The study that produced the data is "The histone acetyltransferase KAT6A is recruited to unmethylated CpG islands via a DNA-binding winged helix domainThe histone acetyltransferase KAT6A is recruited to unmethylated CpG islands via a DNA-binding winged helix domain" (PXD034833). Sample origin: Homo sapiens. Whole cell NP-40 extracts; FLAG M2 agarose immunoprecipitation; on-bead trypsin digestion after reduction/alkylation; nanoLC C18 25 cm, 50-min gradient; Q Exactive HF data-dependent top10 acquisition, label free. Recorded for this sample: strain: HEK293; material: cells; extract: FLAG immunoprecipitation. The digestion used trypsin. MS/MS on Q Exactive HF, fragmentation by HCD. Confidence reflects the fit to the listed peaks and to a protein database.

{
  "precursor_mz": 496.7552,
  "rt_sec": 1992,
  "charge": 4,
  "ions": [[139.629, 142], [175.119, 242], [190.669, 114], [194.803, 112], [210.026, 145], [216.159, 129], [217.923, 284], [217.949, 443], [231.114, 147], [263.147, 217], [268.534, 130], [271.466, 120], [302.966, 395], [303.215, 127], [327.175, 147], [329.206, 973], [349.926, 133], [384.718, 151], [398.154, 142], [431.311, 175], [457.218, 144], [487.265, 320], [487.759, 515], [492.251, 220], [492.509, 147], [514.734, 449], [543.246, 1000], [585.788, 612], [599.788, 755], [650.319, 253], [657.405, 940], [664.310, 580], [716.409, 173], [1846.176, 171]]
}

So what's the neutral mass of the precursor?
1982.992 Da, calculated as (m/z − 1.00728) × 4.

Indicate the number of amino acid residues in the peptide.
16 residues in total.

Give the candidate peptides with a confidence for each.
#1 RRPDQMEDGLEPEKKR (confidence 0.99)

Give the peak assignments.
b9++ at 543.246 | y5++ at 329.206 | y5 at 657.405 | b10++ at 599.788 | b11++ at 664.310 | b8++ at 514.734 | y1 at 175.119 | parent-H2O++++ at 492.251 | b4++ at 263.147 | y3 at 431.311 | y6-H2O++ at 384.718 | b5++ at 327.175 | b7++ at 457.218 | y3++ at 216.159 | y2 at 303.215